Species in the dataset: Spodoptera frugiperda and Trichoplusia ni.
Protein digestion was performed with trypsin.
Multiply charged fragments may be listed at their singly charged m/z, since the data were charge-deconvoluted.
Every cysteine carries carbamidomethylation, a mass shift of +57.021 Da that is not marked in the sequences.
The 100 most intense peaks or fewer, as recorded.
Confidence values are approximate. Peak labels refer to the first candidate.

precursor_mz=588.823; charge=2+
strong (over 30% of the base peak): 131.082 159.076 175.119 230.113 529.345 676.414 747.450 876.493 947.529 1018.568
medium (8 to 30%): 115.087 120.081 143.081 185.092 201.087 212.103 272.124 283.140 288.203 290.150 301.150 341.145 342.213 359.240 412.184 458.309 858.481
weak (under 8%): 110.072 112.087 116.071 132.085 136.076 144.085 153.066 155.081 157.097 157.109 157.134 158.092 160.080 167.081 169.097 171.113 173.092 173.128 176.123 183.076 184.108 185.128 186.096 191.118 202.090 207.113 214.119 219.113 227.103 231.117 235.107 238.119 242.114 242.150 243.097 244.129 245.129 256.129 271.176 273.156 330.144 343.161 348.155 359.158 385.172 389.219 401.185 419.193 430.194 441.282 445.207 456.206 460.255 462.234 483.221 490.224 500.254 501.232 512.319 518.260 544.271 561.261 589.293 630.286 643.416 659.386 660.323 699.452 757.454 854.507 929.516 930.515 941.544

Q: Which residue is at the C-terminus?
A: R, that is, arginine.

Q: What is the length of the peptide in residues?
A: Length: 12 residues.

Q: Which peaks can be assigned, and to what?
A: 112.087 (imm R-NH3); 115.087 (internal AA-CO); 120.081 (imm F); 131.082 (a2); 132.085 (a2 M+1); 143.081 (internal AA); 144.085 (internal AA M+1); 157.109 (y1-H2O); 157.134 (internal AL-CO); 158.092 (y1-NH3); 159.076 (b2); 160.080 (b2 M+1); 171.113 (internal AV); 173.092 (internal AE-CO); 175.119 (y1); 176.123 (y1 M+1); 183.076 (internal AE-H2O); 185.128 (internal AL); 191.118 (internal AF-CO); 201.087 (internal AE); 202.090 (internal AE M+1); 212.103 (b3-H2O); 214.119 (internal AAA); 219.113 (internal AF); 230.113 (b3); 231.117 (b3 M+1); 242.150 (internal AVA); 271.176 (y2-NH3); 272.124 (internal AAE); 273.156 (a4); 283.140 (b4-H2O); 288.203 (y2); 290.150 (internal AFA); 301.150 (b4); 330.144 (internal EAF-H2O); 342.213 (y3-NH3); 343.161 (internal AAAE); 348.155 (internal EAF); 359.240 (y3); 389.219 (internal AFAV); 412.184 (b5-H2O); 419.193 (internal AEAF); 430.194 (b5); 441.282 (y4-NH3); 458.309 (y4); 483.221 (b6-H2O); 501.232 (b6); 512.319 (y5-NH3); 529.345 (y5); 630.286 (b7-H2O); 659.386 (y6-NH3); 676.414 (y6); 747.450 (y7); 858.481 (y8-H2O); 876.493 (y8); 929.516 (y9-H2O); 930.515 (y9-H2O M+1); 947.529 (y9); 1018.568 (y10)

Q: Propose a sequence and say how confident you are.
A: SAAAEAFAVALR - almost certain, 99%

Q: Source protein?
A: T-complex protein 1 subunit beta (LOC118263692, A0A9R0CWS6, Spodoptera frugiperda), residues 455 to 466 (other genes whose proteins hold it: 1).